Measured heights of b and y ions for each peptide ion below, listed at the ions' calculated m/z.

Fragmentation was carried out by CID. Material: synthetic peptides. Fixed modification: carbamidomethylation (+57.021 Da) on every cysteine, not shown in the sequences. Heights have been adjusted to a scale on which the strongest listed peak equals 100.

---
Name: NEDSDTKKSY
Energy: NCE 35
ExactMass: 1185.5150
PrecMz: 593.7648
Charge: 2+
mz: [182.081,244.093,269.113,359.120,371.193,397.208,414.709,446.152,472.222,503.228,525.303,536.743,561.179,626.351,662.226,741.378,790.321,828.410,918.416,943.437,1005.448,1072.479]
intensity: [23,32,37,23,1,23,19,18,59,100,17,63,23,43,7,13,11,52,54,74,43,3]
ion: ["y1","b2","y2","b3","y6++","y3","y7++","b4","y8++","b9++","y4","y9++","b5","y5","b6","y6","b7","y7","b8","y8","b9","y9"]

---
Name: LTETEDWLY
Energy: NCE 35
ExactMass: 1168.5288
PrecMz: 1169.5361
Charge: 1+
mz: [344.182,445.229,481.245,574.272,596.271,689.299,725.314,826.362,875.378,955.404,988.462,1056.452]
intensity: [1,1,1,2,1,10,1,2,46,2,100,1]
ion: ["b3","b4","y3","b5","y4","b6","y5","y6","b7","y7","b8","y8"]

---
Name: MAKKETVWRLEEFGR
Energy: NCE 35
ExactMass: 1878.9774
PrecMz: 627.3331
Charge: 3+
mz: [175.119,190.108,203.085,230.141,232.140,319.151,331.180,345.186,375.693,379.209,453.743,459.275,487.760,508.251,546.783,565.811,588.317,596.317,622.353,637.294,646.841,686.874,689.365,711.362,750.378,751.395,775.410,788.433,824.929,839.457,853.440,874.976,906.479,974.513,1092.558,1191.627,1243.698,1292.675,1372.741]
intensity: [1,1,1,1,1,1,3,1,1,14,3,3,1,7,9,6,5,13,1,3,27,7,2,75,8,18,100,2,3,54,5,33,1,1,1,1,1,1,1]
ion: ["y1","y3++","b2","b4++","y2","y5++","b3","b6++","y6++","y3","y7++","b4","b8++","y4","y8++","b9++","b5","y9++","b10++","y5","y10++","b11++","b6","y11++","y6","b12++","y12++","b7","b13++","y13++","b14++","y14++","y7","b8","y8","y9","b10","y10","b11"]

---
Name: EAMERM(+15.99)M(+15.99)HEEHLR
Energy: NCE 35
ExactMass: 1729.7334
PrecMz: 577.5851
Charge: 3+
mz: [175.119,201.087,213.135,288.203,309.139,332.127,342.177,410.707,425.262,456.175,461.170,484.224,524.704,554.305,617.271,635.793,653.747,683.347,700.314,722.276,765.834,778.818,801.353,820.406,911.342,967.441,1114.477,1177.443]
intensity: [18,10,3,10,1,6,5,20,42,8,3,22,26,76,7,50,24,63,61,18,100,22,15,23,5,1,3,2]
ion: ["y1","b2","y3++","y2","b5++","b3","y5++","y6++","y3","b7++","b4","y7++","b8++","y4","b5","y9++","b10++","y5","y10++","b11++","y11++","b12++","y12++","y6","b7","y7","y8","b9"]

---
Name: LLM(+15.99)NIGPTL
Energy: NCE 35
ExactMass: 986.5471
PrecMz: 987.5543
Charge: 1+
mz: [330.202,374.211,387.224,488.254,500.308,601.338,614.351,658.359,755.412,761.386,856.460,874.470]
intensity: [5,3,5,24,12,100,15,45,2,17,20,3]
ion: ["y3","b3","y4","b4","y5","b5","y6","b6","b7","y7","b8","y8"]

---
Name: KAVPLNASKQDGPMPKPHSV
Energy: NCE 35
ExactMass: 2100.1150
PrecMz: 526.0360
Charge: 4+
mz: [200.139,205.118,265.811,284.166,298.162,299.208,312.197,317.169,332.692,342.177,346.542,347.716,355.511,384.884,391.232,396.261,398.197,398.213,403.891,436.242,439.230,446.739,455.279,469.906,475.250,493.586,509.345,532.763,554.971,567.325,569.294,576.822,587.322,596.793,601.645,605.333,623.388,633.009,634.668,653.859,658.347,660.840,662.019,664.378,694.425,704.356,719.380,739.875,781.457,795.418,796.896,853.438,880.480,892.471,901.965,909.552,951.499]
intensity: [2,5,1,2,1,8,7,3,7,2,1,7,2,2,2,4,7,7,2,3,4,100,12,9,78,19,36,4,3,4,6,49,7,19,74,44,7,41,23,10,41,2,10,33,10,10,7,11,4,3,5,3,1,1,6,2,1]
ion: ["b2","y2","y7+++","y5++","y8+++","b3","b6++","y9+++","y6++","y3","b10+++","b7++","y10+++","b11+++","b8++","b4","y11+++","y7++","b12+++","b13+++","y4","y8++","b9++","y13+++","y9++","y14+++","b5","y10++","b16+++","y5","y16+++","b11++","b17+++","y11++","y17+++","b12++","b6","b18+++","y18+++","b13++","y19+++","y12++","b19+++","y6","b7","y13++","b14++","y14++","b8","y7","y15++","y16++","b17++","y8","y17++","b9","y18++"]

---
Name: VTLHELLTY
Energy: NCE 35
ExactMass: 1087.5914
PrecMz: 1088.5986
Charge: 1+
mz: [314.207,396.213,451.266,509.297,580.309,638.340,693.393,775.398,806.477,888.483,907.525,989.530]
intensity: [1,1,6,1,21,1,56,9,100,6,96,1]
ion: ["b3","y3","b4","y4","b5","y5","b6","y6","b7","y7","b8","y8"]

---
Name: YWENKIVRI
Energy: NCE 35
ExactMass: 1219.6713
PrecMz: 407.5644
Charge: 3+
mz: [132.102,194.139,250.681,288.203,314.729,350.150,361.169,371.750,387.271,417.711,436.272,467.245,479.193,500.355,529.311,545.296,593.235,628.450,721.330,742.493,834.414,871.536]
intensity: [2,1,12,4,3,36,4,44,51,3,100,3,5,23,97,2,3,2,5,1,1,1]
ion: ["y1","y3++","y4++","y2","y5++","b2","b5++","y6++","y3","b6++","y7++","b7++","b3","y4","y8++","b8++","b4","y5","b5","y6","b6","y7"]

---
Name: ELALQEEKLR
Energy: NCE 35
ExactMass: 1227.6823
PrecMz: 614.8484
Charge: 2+
mz: [175.119,243.134,288.203,314.171,401.725,416.298,427.255,458.267,471.251,493.785,545.341,550.327,555.314,674.383,684.356,802.442,813.399,915.526,941.494,986.563,1054.578,1099.647]
intensity: [3,12,12,18,2,28,7,32,1,100,30,36,6,57,5,84,9,40,4,37,14,1]
ion: ["y1","b2","y2","b3","y6++","y3","b4","y7++","b8++","y8++","y4","y9++","b5","y5","b6","y6","b7","y7","b8","y8","b9","y9"]

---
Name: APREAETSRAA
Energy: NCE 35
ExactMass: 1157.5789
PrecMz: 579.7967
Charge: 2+
mz: [325.198,327.664,378.188,404.225,495.752,499.754,505.273,525.278,544.278,634.315,654.321,705.353,755.368,834.395,842.400]
intensity: [24,8,5,8,33,100,44,18,82,13,51,15,10,34,9]
ion: ["b3","b6++","b7++","y4","y9++","b9++","y5","b5","y10++","y6","b6","y7","b7","y8","b8"]

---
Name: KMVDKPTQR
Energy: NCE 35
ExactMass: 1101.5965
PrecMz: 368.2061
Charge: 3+
mz: [152.092,175.119,180.109,237.623,251.143,260.143,301.670,303.178,315.190,350.197,359.211,372.704,400.720,404.225,422.238,464.750,474.238,487.758,501.278,602.333,629.373,699.386,744.400,800.433,843.468]
intensity: [1,6,1,1,21,2,2,3,10,20,64,2,2,7,31,3,8,100,13,4,1,1,1,1,1]
ion: ["y2++","y1","b3++","b4++","y4++","b2","b5++","y2","y5++","b6++","b3","y6++","b7++","y3","y7++","b8++","b4","y8++","y4","b5","y5","b6","y6","b7","y7"]

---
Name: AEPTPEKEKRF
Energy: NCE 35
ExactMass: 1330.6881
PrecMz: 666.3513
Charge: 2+
mz: [201.087,298.140,322.187,354.214,377.193,399.187,418.735,450.282,467.261,496.240,517.785,566.311,579.325,583.812,625.283,630.833,707.420,753.378,836.462,882.420,933.515,1010.515,1034.563,1131.616]
intensity: [1,1,1,1,1,2,1,20,30,1,3,100,4,6,1,4,5,1,1,6,21,2,2,8]
ion: ["b2","b3","y2","y5++","b7++","b4","y6++","y3","y7++","b5","y8++","y9++","y4","b10++","b6","y10++","y5","b7","y6","b8","y7","b9","y8","y9"]